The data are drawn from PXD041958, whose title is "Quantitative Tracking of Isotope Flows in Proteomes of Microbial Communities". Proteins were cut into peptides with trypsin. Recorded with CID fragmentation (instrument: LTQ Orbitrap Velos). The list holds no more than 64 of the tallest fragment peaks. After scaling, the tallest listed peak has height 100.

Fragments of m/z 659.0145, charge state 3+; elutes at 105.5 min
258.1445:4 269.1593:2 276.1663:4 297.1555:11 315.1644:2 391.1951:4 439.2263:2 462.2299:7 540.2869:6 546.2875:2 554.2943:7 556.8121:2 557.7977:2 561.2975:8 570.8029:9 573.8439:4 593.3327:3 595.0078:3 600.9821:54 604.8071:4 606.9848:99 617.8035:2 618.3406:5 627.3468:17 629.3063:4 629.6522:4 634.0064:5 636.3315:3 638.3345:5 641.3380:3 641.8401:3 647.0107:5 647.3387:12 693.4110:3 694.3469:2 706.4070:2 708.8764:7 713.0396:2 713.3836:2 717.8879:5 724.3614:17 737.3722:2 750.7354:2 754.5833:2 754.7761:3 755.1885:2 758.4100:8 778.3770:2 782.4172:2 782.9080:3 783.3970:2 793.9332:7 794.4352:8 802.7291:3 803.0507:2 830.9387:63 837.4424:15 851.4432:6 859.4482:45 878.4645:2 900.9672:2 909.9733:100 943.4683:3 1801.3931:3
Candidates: {"GVTGPELIEFMREQ[+0.9840]VLR": 0.90}
PTMs: deamidation on Q14 | Formula: C87H143N23O27S | Calculated mass: 1974.0244 Da | Precursor mass error: -1.4 ppm | Backbone bonds with an ion: 8 of 16
Marked peaks: 258.1445 is b3; 297.1555 is b4-H2O; 315.1644 is b4; 540.2869 is y8^2; 604.8071 is y9^2; 606.9848 is y15^3; 627.3468 is y5-H2O; 636.3315 is b7-H2O; 717.8879 is y11^2; 782.4172 is y12^2; 830.9387 is y13^2; 859.4482 is y14^2; 878.4645 is b9-H2O; 900.9672 is b16^2; 909.9733 is y15^2